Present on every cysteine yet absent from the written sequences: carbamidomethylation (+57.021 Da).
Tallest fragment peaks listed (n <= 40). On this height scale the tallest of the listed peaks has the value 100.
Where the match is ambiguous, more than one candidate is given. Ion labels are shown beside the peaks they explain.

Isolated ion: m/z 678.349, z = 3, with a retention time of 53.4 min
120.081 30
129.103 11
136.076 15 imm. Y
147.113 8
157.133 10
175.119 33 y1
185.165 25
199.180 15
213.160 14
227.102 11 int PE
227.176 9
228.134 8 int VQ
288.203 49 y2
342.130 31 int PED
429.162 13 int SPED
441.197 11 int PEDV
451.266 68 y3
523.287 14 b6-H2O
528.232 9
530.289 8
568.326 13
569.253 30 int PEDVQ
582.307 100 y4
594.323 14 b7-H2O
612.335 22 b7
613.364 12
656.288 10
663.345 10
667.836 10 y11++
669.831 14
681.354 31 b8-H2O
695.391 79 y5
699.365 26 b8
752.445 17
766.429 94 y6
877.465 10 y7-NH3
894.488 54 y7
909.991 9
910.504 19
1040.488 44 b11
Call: LGPSSVASPEDVQALMYLR - near certain
Formula: C89H145N23O29S | Calculated mass: 2032.0299 Da | Organism: Homo sapiens | Measured neutral mass: 2032.025 Da | Order taken from the database: L1-A7, P9-D11

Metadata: The sample was taken from Homo sapiens. For these spectra the fragmentation method was HCD.